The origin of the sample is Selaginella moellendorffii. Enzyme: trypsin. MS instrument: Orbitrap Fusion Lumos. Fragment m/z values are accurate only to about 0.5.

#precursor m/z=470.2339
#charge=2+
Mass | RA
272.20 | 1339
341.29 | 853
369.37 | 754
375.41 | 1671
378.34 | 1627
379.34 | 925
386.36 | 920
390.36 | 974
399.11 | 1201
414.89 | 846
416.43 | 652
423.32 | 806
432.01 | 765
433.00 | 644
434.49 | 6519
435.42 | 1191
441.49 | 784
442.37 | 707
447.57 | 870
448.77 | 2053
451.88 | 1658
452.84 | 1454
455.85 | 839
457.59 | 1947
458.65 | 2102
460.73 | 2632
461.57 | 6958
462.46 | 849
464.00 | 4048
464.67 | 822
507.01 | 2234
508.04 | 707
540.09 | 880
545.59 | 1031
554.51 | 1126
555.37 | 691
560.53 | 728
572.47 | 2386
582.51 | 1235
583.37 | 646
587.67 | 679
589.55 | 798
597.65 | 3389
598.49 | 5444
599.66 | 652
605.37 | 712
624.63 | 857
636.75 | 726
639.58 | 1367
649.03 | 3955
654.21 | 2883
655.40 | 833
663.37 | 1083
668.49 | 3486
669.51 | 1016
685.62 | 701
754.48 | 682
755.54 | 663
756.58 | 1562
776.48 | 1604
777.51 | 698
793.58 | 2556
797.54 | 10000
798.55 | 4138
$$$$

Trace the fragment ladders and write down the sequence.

The precursor is at m/z 470.2339, its charge is 2+, and its neutral mass is 938.453 Da.

y-ion ladder, read starting at the C-terminus, from H2O plus a proton (19.018):
y ion 423.32: +404.30 = residues left unassigned
y ion 554.51: +131.19 = M
y ion 668.49: +113.98 = N
y ion 797.54: +129.05 = E
Whole peptide (MH+) minus the last y ion: 141.92 = maybe A + A

With a proton (1.007) as the starting point, the b ladder from the N-terminus reads:
b ion 272.20: +271.19 = a gap (could be D + R, in either order)
b ion 386.36: +114.16 = N
b ion 793.58: +407.22 = residues left unassigned
Gap from the last b ion to MH+ - H2O: 127.87 = K/Q

From b 793.58, y 423.32 and the neutral mass: 276.43 = a gap (could be E + F, or E + M(+15.99), or L/I + Y, in either order)

Partial sequence: (141.92 Da)ENM(276.43 Da)(K/Q).

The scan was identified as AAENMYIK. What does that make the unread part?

AA accounts for the 141.92 gap (calc. 142.074).
YI accounts for the 276.43 gap (calc. 276.147).
Calculated mass 938.453 Da; observed 938.453 Da.

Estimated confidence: 99%
Interpreted peaks: 423.32 (y3), 554.51 (y4), 668.49 (y5), 797.54 (y6), 272.20 (b3), 386.36 (b4), 793.58 (b7), 369.37 (b4-NH3), 663.37 (b6-NH3), 776.48 (b7-NH3), 461.57 (precursor-H2O 2+), 669.51 (y5 isotope), 777.51 (b7-NH3 isotope), 798.55 (y6 isotope)